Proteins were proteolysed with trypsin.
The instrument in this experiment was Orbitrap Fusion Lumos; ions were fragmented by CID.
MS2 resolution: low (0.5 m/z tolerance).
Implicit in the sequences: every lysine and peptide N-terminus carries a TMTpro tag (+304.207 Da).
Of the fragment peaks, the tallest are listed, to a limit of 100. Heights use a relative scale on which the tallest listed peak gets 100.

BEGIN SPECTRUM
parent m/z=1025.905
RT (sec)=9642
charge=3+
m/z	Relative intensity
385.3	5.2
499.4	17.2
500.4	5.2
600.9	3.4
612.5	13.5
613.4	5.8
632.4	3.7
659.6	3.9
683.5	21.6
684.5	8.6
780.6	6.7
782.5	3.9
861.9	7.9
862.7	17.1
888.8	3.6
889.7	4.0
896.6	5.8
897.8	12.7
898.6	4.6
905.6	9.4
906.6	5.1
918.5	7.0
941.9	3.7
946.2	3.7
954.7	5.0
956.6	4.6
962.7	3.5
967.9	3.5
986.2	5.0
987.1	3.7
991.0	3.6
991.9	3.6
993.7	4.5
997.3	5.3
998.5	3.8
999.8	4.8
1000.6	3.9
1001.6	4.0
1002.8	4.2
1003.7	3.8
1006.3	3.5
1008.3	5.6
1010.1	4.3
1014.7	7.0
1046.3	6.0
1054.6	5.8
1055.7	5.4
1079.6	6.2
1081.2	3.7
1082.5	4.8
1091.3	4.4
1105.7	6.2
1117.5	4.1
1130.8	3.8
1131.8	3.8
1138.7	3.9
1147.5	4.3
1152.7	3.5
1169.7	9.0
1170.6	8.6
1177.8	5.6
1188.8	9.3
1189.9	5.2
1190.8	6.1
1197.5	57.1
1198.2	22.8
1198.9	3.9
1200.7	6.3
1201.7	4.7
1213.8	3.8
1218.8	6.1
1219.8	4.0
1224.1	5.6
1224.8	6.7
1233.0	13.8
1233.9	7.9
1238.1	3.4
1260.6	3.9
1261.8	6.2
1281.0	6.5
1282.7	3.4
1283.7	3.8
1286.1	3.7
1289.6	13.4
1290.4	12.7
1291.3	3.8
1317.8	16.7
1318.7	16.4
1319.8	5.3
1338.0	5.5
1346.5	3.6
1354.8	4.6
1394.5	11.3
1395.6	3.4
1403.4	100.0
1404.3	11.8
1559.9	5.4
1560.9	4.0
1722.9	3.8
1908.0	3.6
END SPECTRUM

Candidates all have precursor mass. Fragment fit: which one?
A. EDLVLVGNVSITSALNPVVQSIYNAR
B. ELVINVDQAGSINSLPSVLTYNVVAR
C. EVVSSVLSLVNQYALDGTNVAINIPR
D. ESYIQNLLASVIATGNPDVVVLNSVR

Candidate C, EVVSSVLSLVNQYALDGTNVAINIPR.

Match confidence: near certain, 99%
Assignments: y(3) (385.3), y(4) (499.4), y(4) isotope (500.4), y(5) (612.5), y(5) isotope (613.4), b(3) (632.4), y(6) (683.5), y(6) isotope (684.5), y(7) (782.5), y(8) (896.6), b(14)^2+ (897.8), b(6) (905.6), b(6) isotope (906.6), y(18)^2+ (986.2), y(10) (1054.6), b(8) (1105.7), y(11) (1169.7), b(20)^2+ (1197.5), b(9) (1218.8), b(9) isotope (1219.8), b(21)^2+ (1233.0), y(12) (1282.7), b(22)^2+ (1289.6), b(10) (1317.8), b(10) isotope (1318.7), b(12) (1559.9), b(12) isotope (1560.9), b(13) (1722.9)